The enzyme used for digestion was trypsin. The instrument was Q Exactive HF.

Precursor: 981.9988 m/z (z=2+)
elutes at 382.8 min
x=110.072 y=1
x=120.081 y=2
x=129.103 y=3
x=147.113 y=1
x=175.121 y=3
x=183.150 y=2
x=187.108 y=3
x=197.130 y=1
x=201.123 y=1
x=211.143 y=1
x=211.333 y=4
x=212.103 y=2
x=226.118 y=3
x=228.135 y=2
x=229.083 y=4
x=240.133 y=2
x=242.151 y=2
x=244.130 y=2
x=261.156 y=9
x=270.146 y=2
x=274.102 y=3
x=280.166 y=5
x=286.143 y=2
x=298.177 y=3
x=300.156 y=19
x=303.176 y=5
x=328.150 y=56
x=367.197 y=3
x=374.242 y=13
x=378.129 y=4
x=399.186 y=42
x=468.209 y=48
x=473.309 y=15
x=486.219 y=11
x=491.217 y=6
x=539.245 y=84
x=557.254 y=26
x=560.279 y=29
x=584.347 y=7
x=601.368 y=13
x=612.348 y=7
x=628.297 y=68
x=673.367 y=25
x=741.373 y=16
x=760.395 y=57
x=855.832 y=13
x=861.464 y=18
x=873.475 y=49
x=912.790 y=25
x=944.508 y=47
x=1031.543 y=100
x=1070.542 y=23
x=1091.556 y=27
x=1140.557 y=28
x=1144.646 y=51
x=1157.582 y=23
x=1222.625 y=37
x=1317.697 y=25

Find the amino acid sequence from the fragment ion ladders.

The neutral mass calculated from the precursor m/z 981.9988 and charge 2+ is 1961.983 Da.

We read the y series from the C-terminus, starting from water plus a proton (19.018):
y1 147.113: +128.095 = K
y2 261.156: +114.043 = N
y3 374.242: +113.086 = L/I
y4 473.309: +99.067 = V
y5 601.368: +128.059 = Q
y(n) 1091.556: +490.188 = a gap, left open
MH+ exceeds the last y ion by 871.43, corresponding to a gap, left open

b ladder as read from the N-terminus, with a proton (1.007) as the base:
b2 229.083: +228.076 = a gap that may be M + P, or N + N (this step gives no order)
b3 328.150: +99.067 = V
b4 399.186: +71.036 = A
b5 486.219: +87.033 = S
b6 557.254: +71.035 = A
b7 628.297: +71.043 = A
b8 741.373: +113.076 = L/I

Across the two ladders, b 741.373 to the complement of y 1091.556: 131.07 = M

Partial sequence: <228.076>VASAALM<490.188>QVLNK. Mass does not tell L from I, so L stands for either.

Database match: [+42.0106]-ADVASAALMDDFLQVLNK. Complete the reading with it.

228.076 Da is [+42.0106]-AD, whose residues add up to 228.075.
490.188 Da is DDFL, whose residues add up to 490.206.
Peptide mass: 1961.977 Da (calculated).

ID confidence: 0.99
Assignments:
147.113,y(1)
261.156,y(2)
374.242,y(3)
473.309,y(4)
601.368,y(5)
1091.556,y(9)
1222.625,y(10)
229.083,b(2)
328.150,b(3)
399.186,b(4)
486.219,b(5)
557.254,b(6)
628.297,b(7)
741.373,b(8)
129.103,y(1)-H2O
244.130,y(2)-NH3
584.347,y(5)-NH3
1317.697,y(11)-H2O
468.209,b(5)-H2O
539.245,b(6)-H2O
300.156,a(3)
228.135,int(QV)
242.151,int(LQ)
378.129,int(DDF)
491.217,int(DDFL)
120.081,immonium F